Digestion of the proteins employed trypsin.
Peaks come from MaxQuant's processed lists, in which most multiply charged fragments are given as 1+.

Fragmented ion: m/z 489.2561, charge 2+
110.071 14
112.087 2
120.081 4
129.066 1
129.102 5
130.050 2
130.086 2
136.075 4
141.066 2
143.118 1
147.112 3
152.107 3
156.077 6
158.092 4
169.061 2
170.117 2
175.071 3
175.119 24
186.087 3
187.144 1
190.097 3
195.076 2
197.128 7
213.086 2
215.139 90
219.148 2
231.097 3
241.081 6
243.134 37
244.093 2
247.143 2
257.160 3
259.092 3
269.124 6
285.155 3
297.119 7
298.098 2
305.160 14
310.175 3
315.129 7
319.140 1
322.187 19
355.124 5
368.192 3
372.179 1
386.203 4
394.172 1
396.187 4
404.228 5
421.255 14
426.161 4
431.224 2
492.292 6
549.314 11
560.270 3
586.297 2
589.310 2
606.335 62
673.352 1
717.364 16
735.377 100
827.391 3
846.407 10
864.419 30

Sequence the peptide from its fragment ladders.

From precursor m/z 489.2561 and charge 2+, the neutral mass comes to 976.498 Da.

Starting from water plus a proton (19.018), the y series reads from the C-terminus:
y1 175.119: +156.101 = R
y2 322.187: +147.068 = F
y3 421.255: +99.068 = V
y4 492.292: +71.037 = A
y5 549.314: +57.022 = G
y6 606.335: +57.021 = G
y7 735.377: +129.042 = E
y8 864.419: +129.042 = E
MH+ - last y ion: 113.09 = L/I

b-ion ladder, read starting at the N-terminus, from a single proton (1.007):
b2 243.134: +242.127 = a mass that would fit E + L/I, or K + N
b3 372.179: +129.045 = E

The peptide matched here is LEEGGAVFR; its mass is calculated as 976.498 Da. Caveat: nothing in these steps tells L from I.

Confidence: secure, 99%
Annotation:
- immonium R-17, 112.087
- immonium F, 120.081
- int. GA, 129.066
- y1-17, 158.092
- y1, 175.119
- int. GGA, 186.087
- a2, 215.139
- int. VF-28, 219.148
- int. EE-28, 231.097
- int. EE-18, 241.081
- b2, 243.134
- int. EGG, 244.093
- int. VF, 247.143
- int. EE, 259.092
- int. GGAV, 285.155
- y2-17, 305.160
- int. EGGA, 315.129
- y2, 322.187
- y7^2, 368.192
- b3, 372.179
- y3-17, 404.228
- y3, 421.255
- y4, 492.292
- y5, 549.314
- y6-17, 589.310
- y6, 606.335
- y7-18, 717.364
- y7, 735.377
- y8-18, 846.407
- y8, 864.419